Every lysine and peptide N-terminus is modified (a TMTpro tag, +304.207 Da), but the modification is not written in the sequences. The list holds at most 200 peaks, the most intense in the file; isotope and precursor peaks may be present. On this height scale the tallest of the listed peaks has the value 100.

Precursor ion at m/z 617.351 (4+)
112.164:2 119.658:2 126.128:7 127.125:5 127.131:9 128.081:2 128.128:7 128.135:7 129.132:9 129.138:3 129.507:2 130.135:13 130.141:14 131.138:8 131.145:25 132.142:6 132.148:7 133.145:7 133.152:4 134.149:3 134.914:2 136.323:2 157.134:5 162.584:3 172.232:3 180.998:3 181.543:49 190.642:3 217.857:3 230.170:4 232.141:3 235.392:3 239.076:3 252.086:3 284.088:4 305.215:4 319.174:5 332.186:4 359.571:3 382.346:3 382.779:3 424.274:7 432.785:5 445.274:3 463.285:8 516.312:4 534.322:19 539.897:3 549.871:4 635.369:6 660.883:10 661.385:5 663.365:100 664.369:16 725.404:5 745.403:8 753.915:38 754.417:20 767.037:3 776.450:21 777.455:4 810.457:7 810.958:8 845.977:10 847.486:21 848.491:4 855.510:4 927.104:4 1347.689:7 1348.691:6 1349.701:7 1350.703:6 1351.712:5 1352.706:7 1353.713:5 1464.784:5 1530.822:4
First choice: ASAELALGENNEVLKSGR (prob. 99%)
Mods: only the fixed ones; Calculated mass: 2465.3735 Da; Cleavages seen: 11 of 17; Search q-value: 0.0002; Order not fixed by the main ion series: A1-S2, N10-V13, L14-K15, G17-R18
Matched peaks:
reporter ion 126.128
reporter ion 127.125
reporter ion 127.131
reporter ion 128.128
reporter ion 128.135
reporter ion 129.132
reporter ion 129.138
reporter ion 130.135
reporter ion 130.141
reporter ion 131.138
reporter ion 131.145
reporter ion 132.142
reporter ion 132.148
reporter ion 133.145
reporter ion 133.152
reporter ion 134.149
y2 232.141
tag ion 305.215
y3 319.174
y5-NH3 2+ 424.274
y5 2+ 432.785
b2-H2O 445.274
b2 463.285
b3-H2O 516.312
b3 534.322
a4 635.369
y9 2+ 660.883
y9 2+ M+1 661.385
b4 663.365
b4 M+1 664.369
y10 2+ 725.404
y11-NH3 2+ 745.403
y11 2+ 753.915
y11 2+ M+1 754.417
b5 776.450
b5 M+1 777.455
y12 2+ 810.457
y12 2+ M+1 810.958
y13 2+ 845.977
b6 847.486
b6 M+1 848.491

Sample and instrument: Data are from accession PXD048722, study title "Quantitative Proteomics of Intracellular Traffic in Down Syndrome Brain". The sample derives from Mus musculus. Recorded for this sample: strain: Ts65Dn x B6C3F1 offspring; material: cerebral cortex synaptic fraction; extract: Triton-insoluble synaptic fraction. The proteins were cleaved with trypsin. Spectrometer: Orbitrap Fusion.